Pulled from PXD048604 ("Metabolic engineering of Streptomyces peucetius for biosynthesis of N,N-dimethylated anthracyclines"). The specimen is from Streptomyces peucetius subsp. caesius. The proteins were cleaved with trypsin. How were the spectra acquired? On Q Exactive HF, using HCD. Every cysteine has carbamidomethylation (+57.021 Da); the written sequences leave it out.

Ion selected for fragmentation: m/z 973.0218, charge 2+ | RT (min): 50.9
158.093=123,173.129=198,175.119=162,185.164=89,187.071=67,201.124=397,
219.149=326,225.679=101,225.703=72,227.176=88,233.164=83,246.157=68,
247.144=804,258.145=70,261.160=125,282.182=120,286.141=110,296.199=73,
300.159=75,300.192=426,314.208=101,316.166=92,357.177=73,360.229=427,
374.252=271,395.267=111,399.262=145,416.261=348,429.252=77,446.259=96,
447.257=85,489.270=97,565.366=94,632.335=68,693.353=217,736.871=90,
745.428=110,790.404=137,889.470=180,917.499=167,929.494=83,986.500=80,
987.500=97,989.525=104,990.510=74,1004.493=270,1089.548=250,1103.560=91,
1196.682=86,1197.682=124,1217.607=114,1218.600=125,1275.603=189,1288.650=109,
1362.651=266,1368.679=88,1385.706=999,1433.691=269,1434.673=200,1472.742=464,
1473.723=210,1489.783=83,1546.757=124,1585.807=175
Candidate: VFLLSPANVDVTAEDKAR - near certain
PTMs: none; Formula: C86H141N23O28; Calculated monoisotopic mass: 1944.0316 Da; Bond coverage: 14 of 17; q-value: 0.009; From protein: Cell division protein SepF (sepF, A0ABY6I3R4); Location: 174-191; Taxon: Streptomyces peucetius
Peak annotations: 1385.706: y13, 247.144: b2, 1472.742: y14, 360.229: b3, 201.124: int. LS, 219.149: a2, 374.252: y3, 1004.493: y9, 693.353: y13^2, 173.129: int. LS-28, 889.470: y8, 1585.807: y15, 175.119: y1, 790.404: y7, 1218.600: y11 isotope, 261.160: int. FL, 158.093: y1-17, 1217.607: y11, 1288.650: y12, 314.208: int. LLS, 489.270: y4, 987.500: y9-18 isotope, 1103.560: y10, 736.871: y14^2, 1368.679: y13-17, 227.176: int. LL, 233.164: int. FL-28, 986.500: y9-18, 296.199: int. LLS-18, 246.157: y2